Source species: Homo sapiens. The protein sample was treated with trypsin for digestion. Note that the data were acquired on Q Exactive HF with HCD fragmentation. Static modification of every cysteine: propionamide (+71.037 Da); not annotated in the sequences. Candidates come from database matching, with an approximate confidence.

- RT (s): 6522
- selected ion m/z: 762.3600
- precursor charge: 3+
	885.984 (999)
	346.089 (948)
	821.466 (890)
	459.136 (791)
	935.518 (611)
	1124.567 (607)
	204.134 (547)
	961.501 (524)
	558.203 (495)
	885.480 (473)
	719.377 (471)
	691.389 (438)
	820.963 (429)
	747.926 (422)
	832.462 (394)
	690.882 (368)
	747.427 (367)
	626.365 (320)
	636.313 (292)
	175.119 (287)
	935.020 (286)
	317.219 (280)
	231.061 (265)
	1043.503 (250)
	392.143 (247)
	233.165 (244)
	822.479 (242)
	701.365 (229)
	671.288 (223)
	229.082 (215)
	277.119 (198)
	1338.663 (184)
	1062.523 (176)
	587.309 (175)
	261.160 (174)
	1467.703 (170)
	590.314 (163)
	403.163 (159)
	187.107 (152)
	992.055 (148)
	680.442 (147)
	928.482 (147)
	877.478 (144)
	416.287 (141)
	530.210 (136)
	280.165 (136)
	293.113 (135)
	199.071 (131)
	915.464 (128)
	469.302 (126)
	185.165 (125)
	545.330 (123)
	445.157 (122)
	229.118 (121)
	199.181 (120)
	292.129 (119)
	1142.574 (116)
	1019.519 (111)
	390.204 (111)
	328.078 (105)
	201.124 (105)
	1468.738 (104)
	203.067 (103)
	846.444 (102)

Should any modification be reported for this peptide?
Yes, it is modified: acetylation on the N-terminus.

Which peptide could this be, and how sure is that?
[Acetyl]-ADDDVLFEDVYELCEVIGK, very strong, 99%

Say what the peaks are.
204.134 = y_2, 317.219 = y_3, 416.287 = y_4, 545.330 = y_5, 719.377 = y_6, 832.462 = y_7, 961.501 = y_8, 1124.567 = y_9, 1338.663 = y_11, 1467.703 = y_12, 229.082 = b_2, 459.136 = b_4, 558.203 = b_5, 671.288 = b_6, 187.107 = y_2-17, 701.365 = y_6-18, 530.210 = a_5, 346.089 = internal-DDD, 390.204 = internal-LFE, 392.143 = internal-FED, 403.163 = internal-CEV, 445.157 = internal-DDDV

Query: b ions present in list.
b2, b4, b5 and b6.

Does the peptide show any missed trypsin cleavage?
The peptide contains none.

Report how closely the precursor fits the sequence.
theoretical_mz=762.3558; error=+5.5 ppm.